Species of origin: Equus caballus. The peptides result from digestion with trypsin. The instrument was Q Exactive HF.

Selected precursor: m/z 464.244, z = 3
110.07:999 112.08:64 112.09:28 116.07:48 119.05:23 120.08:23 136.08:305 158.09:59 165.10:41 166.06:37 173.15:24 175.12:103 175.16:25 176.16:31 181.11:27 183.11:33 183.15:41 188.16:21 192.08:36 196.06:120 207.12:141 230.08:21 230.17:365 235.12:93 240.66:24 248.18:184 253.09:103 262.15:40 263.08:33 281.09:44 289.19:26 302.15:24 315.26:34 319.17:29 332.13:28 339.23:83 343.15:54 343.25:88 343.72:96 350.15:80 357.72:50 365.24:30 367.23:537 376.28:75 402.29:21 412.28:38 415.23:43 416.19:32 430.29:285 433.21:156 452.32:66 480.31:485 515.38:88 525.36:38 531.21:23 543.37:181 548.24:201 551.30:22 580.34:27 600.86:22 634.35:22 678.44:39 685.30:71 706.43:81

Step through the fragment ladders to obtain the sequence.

A neutral mass of 1389.710 Da follows from the precursor at m/z 464.244 with charge 3+.

y series, C-terminal end first, starting from the mass of water plus a proton (19.018):
y1 175.12: +156.10 = R
y3 319.17: +144.05 = a gap, perhaps G + S
y4 433.21: +114.04 = N
y5 548.24: +115.03 = D
y6 685.30: +137.06 = H
Intact peptide (MH+) less the final y ion: 705.42 = an unread stretch

b series, N-terminal residue first, counted from a proton (1.007):
b1 343.25: +342.24 = L/I with the terminal +229.16
b2 430.29: +87.04 = S
b3 543.37: +113.08 = L/I
b4 706.43: +163.06 = Y

The steps fix [TMT6plex]-LSLYHDN[gap 144.05]R, where a mass stands for residues that they leave open. Read L as L or I.

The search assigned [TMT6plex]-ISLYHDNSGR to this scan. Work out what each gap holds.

SG weighs 144.053, for the gap of 144.05.
The whole peptide comes to 1389.720 Da, against 1389.710 measured.

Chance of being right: 0.99
Fragment ions:
m/z 110.07: imm. H
m/z 112.09: imm. R-NH3
m/z 136.08: imm. Y
m/z 158.09: y1-NH3
m/z 175.12: y1
m/z 230.08: DN internal
m/z 230.17: cleaved tag
m/z 253.09: HD internal
m/z 302.15: y3-NH3
m/z 315.26: a1
m/z 319.17: y3
m/z 343.15: y6²⁺
m/z 343.25: b1
m/z 402.29: a2
m/z 412.28: b2-H2O
m/z 416.19: y4-NH3
m/z 430.29: b2
m/z 433.21: y4
m/z 515.38: a3
m/z 525.36: b3-H2O
m/z 531.21: y5-NH3
m/z 543.37: b3
m/z 548.24: y5
m/z 678.44: a4
m/z 685.30: y6
m/z 706.43: b4